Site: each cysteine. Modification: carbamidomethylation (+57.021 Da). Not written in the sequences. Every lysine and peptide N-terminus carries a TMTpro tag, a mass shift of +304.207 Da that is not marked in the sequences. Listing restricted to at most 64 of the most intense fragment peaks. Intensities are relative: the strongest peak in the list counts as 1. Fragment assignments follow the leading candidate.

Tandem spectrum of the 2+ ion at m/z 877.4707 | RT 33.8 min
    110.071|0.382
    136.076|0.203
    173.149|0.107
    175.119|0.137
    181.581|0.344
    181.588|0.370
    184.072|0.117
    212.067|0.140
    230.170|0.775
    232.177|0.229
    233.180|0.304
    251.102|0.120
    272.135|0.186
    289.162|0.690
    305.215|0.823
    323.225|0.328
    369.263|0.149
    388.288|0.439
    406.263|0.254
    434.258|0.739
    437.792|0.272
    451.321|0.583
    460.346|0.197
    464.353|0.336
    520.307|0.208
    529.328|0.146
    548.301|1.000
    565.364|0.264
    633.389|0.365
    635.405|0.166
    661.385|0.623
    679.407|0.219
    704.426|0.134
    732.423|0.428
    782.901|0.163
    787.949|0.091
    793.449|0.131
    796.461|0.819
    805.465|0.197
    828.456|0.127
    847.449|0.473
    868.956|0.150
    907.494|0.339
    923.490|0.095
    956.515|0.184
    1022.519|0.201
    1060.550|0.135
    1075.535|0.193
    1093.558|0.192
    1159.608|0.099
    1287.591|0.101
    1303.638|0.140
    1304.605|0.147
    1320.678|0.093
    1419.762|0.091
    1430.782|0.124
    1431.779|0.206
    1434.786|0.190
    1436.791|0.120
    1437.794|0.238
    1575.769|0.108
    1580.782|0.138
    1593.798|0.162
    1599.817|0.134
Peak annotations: 305.215 whole tag | 406.263 a1+ | 434.258 b1+ | 451.321 y1+ | 520.307 a2+ | 548.301 b2+ | 565.364 y2+ | 633.389 a3+ | 661.385 b3+ | 679.407 y3+ | 704.426 a4+ | 732.423 b4+ | 793.449 y4+ | 847.449 b5+ | 868.956 precursor-NH3++ | 907.494 y5+ | 1022.519 y6+ | 1075.535 b7+ | 1093.558 y7+ | 1320.678 y9+
Proposed peptides:
* ENLADNNNNK (very strong)
Chemical formula: C60[13C]14H122N18[15N]4O26; Calculated mass: 1752.9252 Da; Cleavages seen: 9 of 9; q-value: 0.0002; From protein: Chromodomain-helicase-DNA-binding protein 1 homolog, putative (PF3D7_1023900, Q8IJG6); Location: 1083-1092

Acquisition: The origin of the sample is Plasmodium falciparum 3D7. Conditions of this sample: strain: 3D7; material: schizonts; treatment: compound 2 for 2 h then washout for 15 min; extract: phosphopeptides (SMOAC TiO2 and Fe-NTA), high pH reversed-phase fraction; tmt mix: PKG-GFP control, pkg T695A and pkg T695E lines (rapamycin treated), 3 biological x 2 technical replicates; fraction: 4. For digestion, trypsin was used. The mass spectrometer used was Orbitrap Eclipse, with HCD as the fragmentation method.